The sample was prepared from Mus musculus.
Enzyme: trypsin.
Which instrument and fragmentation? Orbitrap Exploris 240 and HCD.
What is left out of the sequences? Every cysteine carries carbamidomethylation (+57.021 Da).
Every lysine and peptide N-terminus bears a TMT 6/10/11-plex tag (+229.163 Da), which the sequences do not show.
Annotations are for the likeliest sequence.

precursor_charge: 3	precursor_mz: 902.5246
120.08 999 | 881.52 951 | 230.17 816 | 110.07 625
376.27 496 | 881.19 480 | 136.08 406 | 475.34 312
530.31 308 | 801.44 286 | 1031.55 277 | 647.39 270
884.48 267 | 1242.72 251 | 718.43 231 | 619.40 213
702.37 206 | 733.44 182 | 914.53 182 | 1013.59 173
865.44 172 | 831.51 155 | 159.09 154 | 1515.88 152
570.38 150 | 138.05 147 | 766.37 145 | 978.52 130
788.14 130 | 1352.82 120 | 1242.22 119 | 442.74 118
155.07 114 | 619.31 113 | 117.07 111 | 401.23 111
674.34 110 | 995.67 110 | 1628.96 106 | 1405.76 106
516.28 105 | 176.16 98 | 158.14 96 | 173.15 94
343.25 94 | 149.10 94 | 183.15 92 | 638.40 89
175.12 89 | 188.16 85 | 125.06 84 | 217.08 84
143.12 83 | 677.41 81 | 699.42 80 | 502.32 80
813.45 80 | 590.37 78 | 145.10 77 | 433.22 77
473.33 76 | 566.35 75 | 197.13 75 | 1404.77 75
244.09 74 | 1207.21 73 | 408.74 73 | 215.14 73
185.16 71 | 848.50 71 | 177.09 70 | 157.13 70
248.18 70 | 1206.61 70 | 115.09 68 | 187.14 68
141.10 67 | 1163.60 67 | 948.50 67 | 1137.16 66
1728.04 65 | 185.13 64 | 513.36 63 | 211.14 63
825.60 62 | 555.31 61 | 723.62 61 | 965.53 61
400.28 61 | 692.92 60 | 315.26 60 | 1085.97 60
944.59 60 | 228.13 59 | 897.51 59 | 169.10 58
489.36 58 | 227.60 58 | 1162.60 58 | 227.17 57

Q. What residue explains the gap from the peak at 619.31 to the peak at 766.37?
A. The step is 147.06; phenylalanine (F) has residue mass 147.07 and matches it.

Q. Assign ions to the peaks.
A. 120.08 [Imm-F] | 136.08 [Imm-Y] | 230.17 [intact tag] | 555.31 [b5-CH4SO] | 619.31 [b5] | 619.40 [y6++] | 638.40 [y3] | 702.37 [b6-CH4SO] | 766.37 [b6] | 801.44 [b7-CH4SO] | 865.44 [b7] | 881.19 [p-CH4SO+++] | 881.52 [p-CH4SO+++ isotope] | 914.53 [b8-CH4SO] | 978.52 [b8] | 995.67 [y4] | 1013.59 [b9-CH4SO] | 1352.82 [y7] | 1404.77 [b12-CH4SO] | 1405.76 [b12-CH4SO isotope] | 1515.88 [y8] | 1628.96 [y9] | 1728.04 [y10]

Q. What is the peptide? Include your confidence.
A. GM[+15.9949]GGAFVLVLYDEIKKYV (prob. 98%)

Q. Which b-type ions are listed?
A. b5, b6, b7 and b8.